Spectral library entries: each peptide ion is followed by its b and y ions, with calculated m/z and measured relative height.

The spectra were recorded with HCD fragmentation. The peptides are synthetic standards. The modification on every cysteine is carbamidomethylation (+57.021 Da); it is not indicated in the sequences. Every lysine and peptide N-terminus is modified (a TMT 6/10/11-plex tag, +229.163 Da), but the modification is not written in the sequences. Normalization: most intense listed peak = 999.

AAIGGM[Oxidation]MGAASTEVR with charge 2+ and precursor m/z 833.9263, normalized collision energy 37
175.119 410 y1
274.187 671 y2
301.207 575 b1
372.244 999 b2
403.230 82 y3
485.328 479 b3
504.278 55 y4
542.350 164 b4
591.310 82 y5
599.371 164 b5
662.347 82 y6
733.384 55 y7
746.407 68 b6
790.405 150 y8
921.446 150 y9
934.469 27 b8
1005.506 41 b9
1182.524 41 y12

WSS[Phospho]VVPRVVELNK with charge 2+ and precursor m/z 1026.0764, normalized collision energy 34
376.276 589 y1
416.250 490 b1
490.319 300 y2
503.282 290 b2
592.372 390 y8^2+
603.403 539 y3
641.906 270 y9^2+
691.440 430 y10^2+
732.445 220 y4
774.939 100 y11^2+
831.514 200 y5
838.442 150 b12^2+
868.417 779 b5
930.582 170 y6
1183.736 999 y8
1282.804 240 y9
1381.873 150 y10

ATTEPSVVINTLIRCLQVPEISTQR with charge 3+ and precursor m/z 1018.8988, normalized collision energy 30
632.345 999 b4
1113.130 500 b18^2+
1212.176 999 y21^2+
1226.178 500 b20^2+
1377.745 500 y24^2+

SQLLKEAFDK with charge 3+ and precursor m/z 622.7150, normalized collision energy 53
317.202 559 b1
376.276 659 y1
445.261 999 b2
491.303 120 y2
514.847 40 b5^2+
558.345 539 b3
579.368 50 b6^2+
638.371 90 y3
671.429 220 b4
709.408 90 y4
838.451 70 y5

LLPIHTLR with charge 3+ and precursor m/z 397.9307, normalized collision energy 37
175.119 200 y1
263.658 90 y4^2+
288.203 60 y2
343.254 509 b1
368.727 10 y6^2+
389.251 260 y3
456.338 999 b2
526.310 300 y4
553.391 70 b3
639.394 50 y5
666.475 70 b4
736.446 40 y6

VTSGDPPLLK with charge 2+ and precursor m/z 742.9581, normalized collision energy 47
329.239 819 b1
376.276 849 y1
430.286 320 b2
489.360 480 y2
517.318 170 b3
574.340 200 b4
602.444 150 y3
689.367 999 b5
699.497 490 y4
786.419 50 b6
796.549 470 y5
883.472 20 b7

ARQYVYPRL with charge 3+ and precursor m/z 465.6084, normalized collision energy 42
132.102 100 y1
229.158 669 b2^2+
288.203 100 y2
293.187 310 b3^2+
301.207 380 b1
374.719 769 b4^2+
385.256 679 y3
424.253 999 b5^2+
457.308 549 b2
505.785 529 b6^2+
547.809 10 y8^2+
548.319 639 y4
554.311 140 b7^2+
585.367 20 b3
647.388 340 y5
748.430 80 b4
810.451 160 y6
847.499 120 b5
938.509 60 y7
1010.562 40 b6

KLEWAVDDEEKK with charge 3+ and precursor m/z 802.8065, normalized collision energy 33
294.218 30 b1^2+
367.270 250 y2^2+
376.276 300 y1
415.281 200 b3^2+
431.792 250 y3^2+
496.313 999 y4^2+
508.321 120 b4^2+
543.839 300 b5^2+
553.827 929 y5^2+
587.428 240 b1
593.373 90 b6^2+
611.340 130 y6^2+
650.887 160 b7^2+
660.874 130 y7^2+
696.393 80 y8^2+
700.512 90 b2
708.400 140 b8^2+
733.534 90 y2
772.922 70 b9^2+
789.432 180 y9^2+
829.555 210 b3
853.954 80 y10^2+
862.576 50 y3
910.496 150 y11^2+
991.619 90 y4
1015.634 70 b4
1016.072 100 b11^2+
1086.671 90 b5
1106.646 120 y5
1185.740 90 b6
1221.673 130 y6
1300.767 250 b7
1320.741 40 y7
1391.778 40 y8
1415.793 210 b8
1544.836 30 b9
1673.879 30 b10

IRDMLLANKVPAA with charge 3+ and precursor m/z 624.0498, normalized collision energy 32
250.181 26 b2^2+
258.145 999 y3
307.695 316 b3^2+
357.213 105 y4
373.215 53 b4^2+
429.757 105 b5^2+
486.299 263 b6^2+
521.818 263 b7^2+
578.839 131 b8^2+
714.471 79 y5
757.468 500 b9^2+
807.002 947 b10^2+
828.514 79 y6
858.507 210 b5
899.551 79 y7